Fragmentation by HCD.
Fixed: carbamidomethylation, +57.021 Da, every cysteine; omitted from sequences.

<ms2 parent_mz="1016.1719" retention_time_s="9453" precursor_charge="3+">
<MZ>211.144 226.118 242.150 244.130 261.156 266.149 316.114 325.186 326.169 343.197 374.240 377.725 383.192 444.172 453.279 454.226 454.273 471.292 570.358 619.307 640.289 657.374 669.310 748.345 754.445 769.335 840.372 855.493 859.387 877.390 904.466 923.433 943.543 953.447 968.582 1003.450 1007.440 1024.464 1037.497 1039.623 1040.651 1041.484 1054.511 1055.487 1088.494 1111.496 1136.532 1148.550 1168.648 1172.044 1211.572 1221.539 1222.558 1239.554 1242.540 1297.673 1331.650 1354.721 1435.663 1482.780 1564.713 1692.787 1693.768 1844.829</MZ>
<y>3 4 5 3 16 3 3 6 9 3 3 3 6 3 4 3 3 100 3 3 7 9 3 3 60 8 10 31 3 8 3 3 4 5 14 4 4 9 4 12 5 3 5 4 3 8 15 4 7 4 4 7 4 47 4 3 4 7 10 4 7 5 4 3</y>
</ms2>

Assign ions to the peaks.
261.156 -> y2 +NK; 374.240 -> y3 +I; 471.292 -> y4 +P; 570.358 -> y5 +V; 754.445 -> y7 +PS; 377.725 -> y7 2+; 855.493 -> y8 +T; 968.582 -> y9 +L; 1039.623 -> y10 +A; 1168.648 -> y11 +E; 1354.721 -> y13 +GE; 1482.780 -> y15 +GA; 904.466 -> y18 2+ +PVE; 619.307 -> b5; 748.345 -> b6 +E; 877.390 -> b7 +E; 1024.464 -> b8 +F; 1111.496 -> b9 +S; 1239.554 -> b11 +GA; 1435.663 -> b13 +PV; 1564.713 -> b14 +E; 1692.787 -> b16 +GA; 244.130 -> y2-NH3; 453.279 -> y4-H2O; 454.273 -> y4-NH3; 211.144 -> b2-NH3; 859.387 -> b7-H2O; 1007.440 -> b8-NH3; 1221.539 -> b11-H2O; 226.118 -> internal GAP; 316.114 -> internal GEE; 325.186 -> internal PIN; 326.169 -> internal PVE; 383.192 -> internal PVEG; 454.226 -> internal PVEGA

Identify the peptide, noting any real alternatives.
KVEFDEEFSGAPVEGAGEEALTPSVPINK
Assignment confidence: 0.99
Other contenders: none